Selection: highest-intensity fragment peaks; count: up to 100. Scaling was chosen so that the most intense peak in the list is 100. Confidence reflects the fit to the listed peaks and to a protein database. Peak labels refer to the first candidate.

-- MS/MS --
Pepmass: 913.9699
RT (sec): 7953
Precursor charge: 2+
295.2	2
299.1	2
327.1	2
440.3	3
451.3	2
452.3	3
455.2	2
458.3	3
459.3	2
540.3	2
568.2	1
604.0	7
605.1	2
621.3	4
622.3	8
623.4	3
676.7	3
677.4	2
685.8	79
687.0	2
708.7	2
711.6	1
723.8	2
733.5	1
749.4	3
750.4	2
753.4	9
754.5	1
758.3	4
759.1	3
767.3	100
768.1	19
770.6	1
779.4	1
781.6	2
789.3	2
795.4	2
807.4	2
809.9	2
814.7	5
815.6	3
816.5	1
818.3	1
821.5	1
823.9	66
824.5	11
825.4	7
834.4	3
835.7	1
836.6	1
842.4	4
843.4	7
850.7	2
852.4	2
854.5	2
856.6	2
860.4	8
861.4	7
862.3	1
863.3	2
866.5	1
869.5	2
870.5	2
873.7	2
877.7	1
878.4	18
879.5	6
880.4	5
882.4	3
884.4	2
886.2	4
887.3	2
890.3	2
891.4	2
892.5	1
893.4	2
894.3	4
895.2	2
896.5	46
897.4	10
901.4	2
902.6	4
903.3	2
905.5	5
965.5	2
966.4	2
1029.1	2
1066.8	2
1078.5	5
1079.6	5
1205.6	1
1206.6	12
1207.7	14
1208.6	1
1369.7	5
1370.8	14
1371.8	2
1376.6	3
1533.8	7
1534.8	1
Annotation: y3 +YLY 458.3, y4 +Y 621.3, y5 +Q 749.4, b1 +(tmtpro)-F 452.3, b3 +GI 622.3, b7 965.5, b8 +L 1078.5, b9 +Q 1206.6, b10 +Y 1369.7, y3-H2O 440.3, b3 13C 623.4, b7 13C 966.4, b8 13C 1079.6
Best hit: (tmtpro)-FGIGDGNLQYYLY (85%)
Mods: a TMTpro tag on the N-terminus | Formula: C81[13C]7H124N16[15N]2O24 | Precursor mass error: +2.2 ppm | Explained intensity: 9% | Order taken from the database: G2-I3, G4-N7, Y11-Y13

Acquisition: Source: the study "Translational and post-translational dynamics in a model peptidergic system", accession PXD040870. Sample organism: Rattus norvegicus. Sample conditions: strain: Sprague Dawley; material: supraoptic nucleus (neuronal cell bodies); group: treatments mixed within TMT plex: control and 48 h water deprivation; fraction: 13. Digestion was done with trypsin. The spectra come from Orbitrap Fusion Lumos, and fragmentation was by CID. MS2 resolution: low (0.5 m/z tolerance).